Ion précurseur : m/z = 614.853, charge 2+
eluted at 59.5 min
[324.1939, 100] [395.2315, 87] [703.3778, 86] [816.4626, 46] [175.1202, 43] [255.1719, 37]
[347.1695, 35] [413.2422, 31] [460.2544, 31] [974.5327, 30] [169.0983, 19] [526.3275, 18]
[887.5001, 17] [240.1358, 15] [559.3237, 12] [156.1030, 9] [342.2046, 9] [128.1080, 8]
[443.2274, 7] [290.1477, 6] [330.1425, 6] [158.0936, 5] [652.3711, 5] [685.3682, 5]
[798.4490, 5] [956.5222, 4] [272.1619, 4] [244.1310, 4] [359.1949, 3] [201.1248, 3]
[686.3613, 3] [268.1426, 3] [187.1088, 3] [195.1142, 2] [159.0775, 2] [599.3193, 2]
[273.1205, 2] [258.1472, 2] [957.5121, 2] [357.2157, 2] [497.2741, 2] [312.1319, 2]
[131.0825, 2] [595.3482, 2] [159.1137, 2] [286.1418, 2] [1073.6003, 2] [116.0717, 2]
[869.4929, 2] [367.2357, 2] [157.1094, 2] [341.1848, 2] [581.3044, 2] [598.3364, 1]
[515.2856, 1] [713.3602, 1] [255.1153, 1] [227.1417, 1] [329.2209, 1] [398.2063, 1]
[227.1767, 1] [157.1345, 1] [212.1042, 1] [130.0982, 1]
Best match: [Acetyl]-LVSALSGVLGDR - 0.99
Modified residues: acetylation on the N-terminus; Monoisotopic mass: 1227.6823 Da; Bond coverage: 10 of 11; Protein match: Coiled-coil domain-containing protein 107 (CCDC107, Q8WV48); Residues: 15-26; Species: Homo sapiens
Ion assignments: 175.12 -> y1 +R, 290.15 -> y2 +D, 347.17 -> y3 +G, 460.25 -> y4 +L, 559.32 -> y5 +V, 703.38 -> y7 +SG, 816.46 -> y8 +L, 887.50 -> y9 +A, 974.53 -> y10 +S, 1073.60 -> y11 +V, 156.10 -> b1 +[Acetyl]-L, 255.17 -> b2 +V, 342.20 -> b3 +S, 413.24 -> b4 +A, 526.33 -> b5 +L, 157.11 -> y1-H2O, 158.09 -> y1-NH3, 273.12 -> y2-NH3, 330.14 -> y3-NH3, 443.23 -> y4-NH3, 598.34 -> y6-H2O, 599.32 -> y6-NH3, 685.37 -> y7-H2O, 798.45 -> y8-H2O, 869.49 -> y9-H2O, 956.52 -> y10-H2O, 957.51 -> y10-NH3, 324.19 -> b3-H2O, 395.23 -> b4-H2O, 595.35 -> b6-H2O, 652.37 -> b7-H2O, 128.11 -> a1, 227.18 -> a2, 131.08 -> internal SA-CO, 159.08 -> internal SA, 159.11 -> internal VS-CO, 169.10 -> internal VS-H2O, 187.11 -> internal VS, 201.12 -> internal LS, 240.14 -> internal VSA-H2O, 244.13 -> internal SGV, 258.15 -> internal VSA, 272.16 -> internal SAL, 286.14 -> internal LGD, 357.22 -> internal LSGV, 359.19 -> internal SALS

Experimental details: Biological source: Homo sapiens. Fragmentation = HCD.